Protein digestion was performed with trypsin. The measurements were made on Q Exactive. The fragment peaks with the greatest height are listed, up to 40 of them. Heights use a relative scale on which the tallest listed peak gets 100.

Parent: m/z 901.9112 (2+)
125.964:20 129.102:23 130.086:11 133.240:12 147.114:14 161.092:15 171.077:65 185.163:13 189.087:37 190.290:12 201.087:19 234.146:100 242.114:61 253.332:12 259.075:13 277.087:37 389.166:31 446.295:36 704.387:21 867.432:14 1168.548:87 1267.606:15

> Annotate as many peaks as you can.
ion	m/z
y1	147.114
y2	234.146
y4	446.295
y6	704.387
y7	867.432
y9	1168.548
y10	1267.606
b2	189.087
b4	389.166
y1-H2O	129.102
y1-NH3	130.086
b2-H2O	171.077
b3-H2O	242.114
a2	161.092
int. AE	201.087
int. EM(ox)-H2O	259.075
int. EM(ox)	277.087

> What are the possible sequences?
TSAEM(ox)VDWYEELVSK
Match confidence: 0.99
Also possible: nothing close